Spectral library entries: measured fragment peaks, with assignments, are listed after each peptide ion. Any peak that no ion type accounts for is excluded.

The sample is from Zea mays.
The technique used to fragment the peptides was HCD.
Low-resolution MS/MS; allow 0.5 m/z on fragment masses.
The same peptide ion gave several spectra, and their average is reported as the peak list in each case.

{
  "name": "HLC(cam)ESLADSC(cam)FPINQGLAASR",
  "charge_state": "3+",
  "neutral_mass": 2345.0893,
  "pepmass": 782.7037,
  "m_z": [175.22,404.32,513.77,574.43,627.44,702.51,740.44,811.53,816.57,926.47,929.59,1026.66,1027.66,1173.62,1320.69],
  "rel": [232,161,195,239,171,155,179,172,420,220,147,1000,457,186,185],
  "assignment": ["y1","y4","y10++","y6","b5","y7","b6","b7","y8","b8","y9","y10","y10 isotope","y11","b11"]
}
Certainty: 99%

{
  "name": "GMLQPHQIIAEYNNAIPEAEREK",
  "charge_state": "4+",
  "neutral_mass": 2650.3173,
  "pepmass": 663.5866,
  "m_z": [136.06,189.15,302.25,432.33,632.48,633.43,717.58,761.50,762.52,792.49,817.69,858.55,859.51,905.53,906.57,953.58,954.61,971.60,972.57,1018.64,1042.62,1111.86,1156.68,1218.72],
  "rel": [95,87,44,32,89,43,57,48,18,23,63,1000,423,47,22,21,38,92,45,22,37,33,23,17],
  "assignment": ["Imm-Y","b2","b3","y3","y5","y5 isotope","y12++","y6","y6 isotope","b7","y14++","y7","y7 isotope","b8","b8 isotope","y8-H2O","y8-NH3","y8","y8 isotope","b9","y9","y19++","y10","b11"]
}
Certainty: 99%